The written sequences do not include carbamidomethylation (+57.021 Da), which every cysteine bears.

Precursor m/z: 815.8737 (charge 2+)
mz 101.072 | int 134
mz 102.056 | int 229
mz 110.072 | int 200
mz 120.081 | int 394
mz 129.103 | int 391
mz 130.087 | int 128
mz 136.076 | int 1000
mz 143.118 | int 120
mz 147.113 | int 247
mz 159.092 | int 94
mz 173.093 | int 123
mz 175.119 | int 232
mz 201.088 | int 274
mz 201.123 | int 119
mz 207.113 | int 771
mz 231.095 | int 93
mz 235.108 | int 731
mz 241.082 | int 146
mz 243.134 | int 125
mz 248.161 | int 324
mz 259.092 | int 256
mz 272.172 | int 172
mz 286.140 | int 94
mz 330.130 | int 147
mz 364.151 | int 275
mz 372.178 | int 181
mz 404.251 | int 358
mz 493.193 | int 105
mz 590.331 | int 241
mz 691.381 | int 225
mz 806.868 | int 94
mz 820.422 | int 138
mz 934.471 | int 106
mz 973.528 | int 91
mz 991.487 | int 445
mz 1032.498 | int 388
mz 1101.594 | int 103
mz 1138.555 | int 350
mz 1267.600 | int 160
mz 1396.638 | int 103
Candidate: YAEEFGNETWGVTK
Certainty: 99%
Modifications: none
Monoisotopic mass: 1629.7311 Da
Mass error: +1.1 ppm
Explained intensity: 80%
Bonds covered: 11 of 13
Protein match: Calreticulin (CALR, P27797)
Position in protein: 338-351
Measured neutral mass: 1629.733 Da
Order not fixed by the main ion series: Y1-A2, G11-V12
Fragment ions: 102.056 (immonium E) | 120.081 (immonium F) | 129.103 (y1-H2O) | 130.087 (y1-NH3) | 136.076 (immonium Y) | 147.113 (y1) | 159.092 (immonium W) | 173.093 (internal AE-CO) | 201.088 (internal AE) | 201.123 (internal VT) | 207.113 (a2) | 235.108 (b2) | 241.082 (internal EE-H2O) | 248.161 (y2) | 259.092 (internal EE) | 330.130 (internal AEE) | 364.151 (b3) | 404.251 (y4) | 493.193 (b4) | 590.331 (y5) | 691.381 (y6) | 806.868 (precursor-H2O++) | 820.422 (y7) | 934.471 (y8) | 991.487 (y9) | 1138.555 (y10) | 1267.600 (y11) | 1396.638 (y12)

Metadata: Biological source: Homo sapiens. Experimental condition: material: liver tissue; method: LC-MS/MS, Q Exactive HF. Fragmentation used: HCD.